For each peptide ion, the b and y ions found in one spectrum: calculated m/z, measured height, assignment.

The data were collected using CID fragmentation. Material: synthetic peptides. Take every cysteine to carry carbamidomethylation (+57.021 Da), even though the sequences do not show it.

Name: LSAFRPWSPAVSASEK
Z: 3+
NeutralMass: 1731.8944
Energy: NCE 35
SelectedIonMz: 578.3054
MZ: [201.123,394.711,438.227,473.251,521.257,521.777,557.296,606.830,620.325,657.844,691.362,731.378,766.896,788.415,793.902,810.412,858.462,875.447,945.494]
relInt: [50,340,30,100,70,20,40,40,70,60,30,190,1000,120,20,380,20,20,120]
annotation: ["b2","y8 2+","y9 2+","b8 2+","y5","b9 2+","b10 2+","b11 2+","y6","y12 2+","y7","y13 2+","y14 2+","y8","b15 2+","y15 2+","b7","y9","b8"]

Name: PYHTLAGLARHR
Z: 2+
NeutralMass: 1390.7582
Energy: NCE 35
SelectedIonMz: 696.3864
MZ: [261.123,312.178,342.179,370.690,398.182,427.232,447.275,462.751,468.279,497.799,499.230,539.316,540.801,566.328,609.331,612.314,647.860,652.400,683.351,709.422,740.373,780.459,853.457,893.543,924.494,994.590,1080.595,1131.649,1217.654]
relInt: [30,230,20,20,180,10,20,20,60,80,110,90,60,510,120,130,210,270,170,170,70,200,120,130,120,120,350,50,1000]
annotation: ["b2","y2","b6 2+","b7 2+","b3","b8 2+","y8 2+","b9 2+","y3","y9 2+","b4","y4","b10 2+","y10 2+","b11 2+","b5","y11 2+","y5","b6","y6","b7","y7","b8","y8","b9","y9","b10","y10","b11"]

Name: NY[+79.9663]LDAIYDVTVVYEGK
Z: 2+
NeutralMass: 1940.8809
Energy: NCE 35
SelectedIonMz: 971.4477
MZ: [333.177,358.080,447.750,471.164,496.240,586.191,586.795,595.309,643.337,657.228,678.856,694.377,736.369,770.312,795.425,894.493,914.426,933.375,1009.520,1048.402,1147.471,1172.583,1248.518,1285.667,1347.587,1356.705,1446.655,1471.731,1584.816,1609.719,1738.761,1795.783]
relInt: [30,60,40,140,200,150,30,240,30,130,10,100,50,300,260,150,100,150,260,100,200,1000,30,250,120,130,130,150,130,30,30,30]
annotation: ["y3","b2","y8 2+","b3","y4","b4","y10 2+","y5","y11 2+","b5","y12 2+","y6","y13 2+","b6","y7","y8","y15 2+","b7","y9","b8","b9","y10","b10","y11","b11","y12","b12","y13","y14","b13","b14","b15"]

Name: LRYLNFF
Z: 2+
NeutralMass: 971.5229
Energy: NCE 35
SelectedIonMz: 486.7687
MZ: [166.086,270.192,313.155,404.229,427.198,430.227,433.256,546.340,660.383,703.345,807.451]
relInt: [360,120,350,300,120,20,20,260,420,140,1000]
annotation: ["y1","b2","y2","b6 2+","y3","y6 2+","b3","b4","b5","y5","b6"]

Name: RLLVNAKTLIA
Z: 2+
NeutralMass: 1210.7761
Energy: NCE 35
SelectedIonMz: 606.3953
MZ: [203.139,270.192,383.277,398.264,415.261,448.787,482.345,505.329,528.345,545.366,561.872,596.388,667.425,730.446,795.520,829.514,896.568,1009.652]
relInt: [34,22,157,45,11,169,472,584,79,34,1000,214,596,22,584,11,112,79]
annotation: ["y2","b2","b3","b7 2+","y8 2+","b8 2+","b4","b9 2+","y10 2+","y5","b10 2+","b5","b6","y7","b7","y8","b8","b9"]

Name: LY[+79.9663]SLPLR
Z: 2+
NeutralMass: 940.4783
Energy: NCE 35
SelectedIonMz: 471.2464
MZ: [175.119,288.203,357.121,385.256,444.153,498.340,557.237,585.372,654.290,767.374,828.402]
relInt: [60,50,530,1000,290,130,200,910,10,30,190]
annotation: ["y1","y2","b2","y3","b3","y4","b4","y5","b5","b6","y6"]

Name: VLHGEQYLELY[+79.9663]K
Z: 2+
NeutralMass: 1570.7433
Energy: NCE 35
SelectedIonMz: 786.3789
MZ: [350.219,390.142,407.240,503.227,535.269,536.283,583.262,591.811,611.773,632.269,664.341,680.303,713.326,736.845,745.353,827.405,908.417,940.489,1036.475,1069.531,1165.518,1182.615,1222.539,1359.598,1425.645]
relInt: [120,120,20,130,10,60,10,10,20,40,180,1000,30,250,110,60,100,110,20,140,50,100,440,50,40]
annotation: ["b3","y2","b4","y3","b9 2+","b5","y8 2+","b10 2+","y9 2+","y4","b6","y10 2+","b11 2+","y11 2+","y5","b7","y6","b8","y7","b9","y8","b10","y9","y10","b11"]

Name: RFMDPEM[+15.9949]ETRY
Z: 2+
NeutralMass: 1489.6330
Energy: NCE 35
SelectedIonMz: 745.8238
MZ: [439.230,528.719,550.244,655.287,715.308,776.340,923.375,941.403,1052.418]
relInt: [110,12,1000,37,49,37,24,659,49]
annotation: ["y3","y8 2+","b4","b10 2+","y5","b6","b7","y7","b8"]